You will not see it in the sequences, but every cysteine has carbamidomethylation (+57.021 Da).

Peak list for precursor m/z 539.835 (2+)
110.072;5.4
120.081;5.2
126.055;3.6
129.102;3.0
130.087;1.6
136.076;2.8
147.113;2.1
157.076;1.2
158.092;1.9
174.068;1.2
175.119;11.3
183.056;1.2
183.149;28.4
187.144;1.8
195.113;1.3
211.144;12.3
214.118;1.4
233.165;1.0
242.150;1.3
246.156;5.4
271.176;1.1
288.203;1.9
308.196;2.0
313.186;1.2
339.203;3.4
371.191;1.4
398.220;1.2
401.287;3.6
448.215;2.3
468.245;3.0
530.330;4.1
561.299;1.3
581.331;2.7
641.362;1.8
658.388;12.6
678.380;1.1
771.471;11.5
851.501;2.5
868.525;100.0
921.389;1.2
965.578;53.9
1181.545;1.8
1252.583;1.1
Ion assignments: 175.119 -> y1, 288.203 -> y2, 401.287 -> y3, 530.330 -> y4, 658.388 -> y5, 771.471 -> y6, 868.525 -> y7, 965.578 -> y8, 211.144 -> b2, 308.196 -> b3, 678.380 -> b6, 158.092 -> y1-NH3, 271.176 -> y2-NH3, 641.362 -> y5-NH3, 851.501 -> y7-NH3, 183.149 -> a2, 195.113 -> internal PP, 242.150 -> internal LQ, 339.203 -> internal PLQ, 371.191 -> internal LQE, 468.245 -> internal PLQE, 581.331 -> internal PLQEL
Peptide: LPPLQELLR
Confidence in the match: near certain, 99%
Modified residues: none | Chemical formula: C50H87N13O13 | Calculated monoisotopic mass: 1077.6546 Da | Neutral mass: 1077.655 Da | Residues whose order the peaks leave open: none

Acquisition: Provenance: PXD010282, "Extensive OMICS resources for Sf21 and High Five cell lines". Organisms in this study: Spodoptera frugiperda and Trichoplusia ni. Sample conditions: strain: Sf21; material: cells; extract: tryptic peptides, high pH reversed-phase prefractionated; method: MaxQuant Andromeda peak list, HCD FTMS. The protease here was trypsin. Fragment peaks have been charge-reduced to 1+ wherever their charge could be determined.